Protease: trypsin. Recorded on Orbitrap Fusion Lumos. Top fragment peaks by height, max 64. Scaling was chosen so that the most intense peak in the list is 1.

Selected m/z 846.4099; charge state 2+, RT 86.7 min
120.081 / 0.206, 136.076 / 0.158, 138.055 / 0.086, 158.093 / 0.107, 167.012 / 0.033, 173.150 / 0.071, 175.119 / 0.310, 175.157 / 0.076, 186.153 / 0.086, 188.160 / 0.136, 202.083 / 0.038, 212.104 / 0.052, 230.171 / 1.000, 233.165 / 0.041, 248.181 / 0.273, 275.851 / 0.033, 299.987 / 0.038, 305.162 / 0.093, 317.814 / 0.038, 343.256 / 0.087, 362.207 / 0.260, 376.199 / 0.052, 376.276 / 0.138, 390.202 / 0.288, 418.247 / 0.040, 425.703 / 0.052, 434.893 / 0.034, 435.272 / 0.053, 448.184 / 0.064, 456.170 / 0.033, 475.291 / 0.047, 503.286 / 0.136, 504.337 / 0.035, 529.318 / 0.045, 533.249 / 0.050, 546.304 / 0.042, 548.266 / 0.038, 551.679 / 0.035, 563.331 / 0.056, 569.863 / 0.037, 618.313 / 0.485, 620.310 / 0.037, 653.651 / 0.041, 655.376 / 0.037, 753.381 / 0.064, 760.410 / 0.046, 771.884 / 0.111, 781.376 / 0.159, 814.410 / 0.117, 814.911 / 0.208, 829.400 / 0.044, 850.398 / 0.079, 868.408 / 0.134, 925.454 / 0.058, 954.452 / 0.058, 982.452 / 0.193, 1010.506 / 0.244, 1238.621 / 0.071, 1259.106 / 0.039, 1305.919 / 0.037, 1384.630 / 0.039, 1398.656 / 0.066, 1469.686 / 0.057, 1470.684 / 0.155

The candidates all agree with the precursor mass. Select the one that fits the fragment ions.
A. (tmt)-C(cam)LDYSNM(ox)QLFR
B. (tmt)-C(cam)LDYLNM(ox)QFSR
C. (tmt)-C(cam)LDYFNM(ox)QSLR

(tmt)-C(cam)LDYSNM(ox)QLFR, choice A.

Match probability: 99%
Assignments: y1 (175.12); y3 (435.27); y4 (563.33); b1 (390.20); b2 (503.29); b3 (618.31); b4 (781.38); b5 (868.41); b6 (982.45); y1-NH3 (158.09); y2-NH3 (305.16); y3-NH3 (418.25); y4-NH3 (546.30); y6-CH4SO (760.41); y8-CH4SO (1010.51); y10-CH4SO (1238.62); b5-H2O (850.40); a1 (362.21); a2 (475.29); a4 (753.38); a6 (954.45); precursor-CH4SO 2+ (814.41); SN internal (202.08); F immonium (120.08); Y immonium (136.08); cleaved tag (230.17); precursor-CH4SO 2+ 13C (814.91)